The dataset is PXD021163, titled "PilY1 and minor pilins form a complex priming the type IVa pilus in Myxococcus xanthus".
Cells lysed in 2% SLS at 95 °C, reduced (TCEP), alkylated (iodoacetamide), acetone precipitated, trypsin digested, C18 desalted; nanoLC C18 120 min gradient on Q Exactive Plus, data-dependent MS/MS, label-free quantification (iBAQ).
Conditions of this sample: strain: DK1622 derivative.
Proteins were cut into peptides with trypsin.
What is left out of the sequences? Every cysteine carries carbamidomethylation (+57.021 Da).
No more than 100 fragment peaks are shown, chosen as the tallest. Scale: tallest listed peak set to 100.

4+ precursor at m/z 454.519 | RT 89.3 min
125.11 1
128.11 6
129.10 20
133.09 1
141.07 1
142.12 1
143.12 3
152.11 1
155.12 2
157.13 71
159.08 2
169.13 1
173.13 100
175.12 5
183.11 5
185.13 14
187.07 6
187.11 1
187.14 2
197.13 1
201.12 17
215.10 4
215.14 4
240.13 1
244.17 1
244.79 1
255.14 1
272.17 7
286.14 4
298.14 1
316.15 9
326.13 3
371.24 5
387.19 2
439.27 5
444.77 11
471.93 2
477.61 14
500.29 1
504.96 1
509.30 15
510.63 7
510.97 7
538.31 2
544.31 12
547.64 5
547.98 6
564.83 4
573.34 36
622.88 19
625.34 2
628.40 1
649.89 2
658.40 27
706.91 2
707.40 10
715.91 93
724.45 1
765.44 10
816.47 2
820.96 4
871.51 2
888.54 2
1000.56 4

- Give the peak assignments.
  175.12 [y1] | 272.17 [y2] | 371.24 [y3] | 888.54 [y7] | 444.77 [y7++] | 509.30 [y8++] | 573.34 [y9++] | 622.88 [y10++] | 658.40 [y11++] | 439.27 [y11+++] | 715.91 [y12++] | 477.61 [y12+++] | 765.44 [y13++] | 510.63 [y13+++] | 544.31 [y14+++] | 185.13 [b2] | 255.14 [y2-NH3] | 724.45 [y6-NH3] | 871.51 [y7-NH3] | 1000.56 [y8-NH3] | 500.29 [y8-H2O++] | 564.83 [y9-NH3++] | 649.89 [y11-NH3++] | 706.91 [y12-H2O++] | 707.40 [y12-NH3++] | 157.13 [a2] | 159.08 [DA-CO internal] | 169.13 [VP-CO internal] | 173.13 [TV-CO internal] | 183.11 [TV-H2O internal] | 187.07 [DA internal] | 187.11 [VD-CO internal] | 187.14 [LT-CO internal] | 197.13 [VP internal] | 201.12 [TV internal] | 215.10 [VD internal] | 215.14 [LT internal] | 286.14 [VDA internal] | 298.14 [TVD-H2O internal] | 316.15 [TVD internal] | 387.19 [TVDA internal] | 510.97 [y13+++ isotope]

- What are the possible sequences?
  ALTVDAVKEFLTRVPR 99%

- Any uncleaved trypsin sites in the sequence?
  2, namely after K8 and R13.

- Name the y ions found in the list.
  y1, y2, y3, y7, y8, y9, y10, y11, y12, y13 and y14.

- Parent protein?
  Teichoic acid biosynthesis protein (MXAN_1404, Q1DCG2), residues 309 to 324.